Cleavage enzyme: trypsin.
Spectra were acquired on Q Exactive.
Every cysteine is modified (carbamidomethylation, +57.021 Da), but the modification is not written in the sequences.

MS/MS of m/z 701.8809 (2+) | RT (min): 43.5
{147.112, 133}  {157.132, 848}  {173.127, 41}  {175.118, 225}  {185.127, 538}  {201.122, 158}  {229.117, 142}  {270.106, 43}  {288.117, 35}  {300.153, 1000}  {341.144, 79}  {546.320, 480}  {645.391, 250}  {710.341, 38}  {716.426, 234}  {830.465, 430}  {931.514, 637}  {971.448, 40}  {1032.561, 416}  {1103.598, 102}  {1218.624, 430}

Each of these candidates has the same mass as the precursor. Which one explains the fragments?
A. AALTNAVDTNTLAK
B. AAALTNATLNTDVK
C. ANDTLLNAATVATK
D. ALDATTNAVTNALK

The answer is D, ALDATTNAVTNALK.

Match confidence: near certain, 99%
Assignments:
* 147.112 = y1
* 157.132 = a2
* 173.127 = internal VT-CO
* 185.127 = b2
* 201.122 = internal VT
* 229.117 = internal LD
* 270.106 = internal DAT-H2O
* 288.117 = internal DAT
* 300.153 = b3
* 546.320 = y5
* 645.391 = y6
* 716.426 = y7
* 830.465 = y8
* 931.514 = y9
* 1032.561 = y10
* 1103.598 = y11
* 1218.624 = y12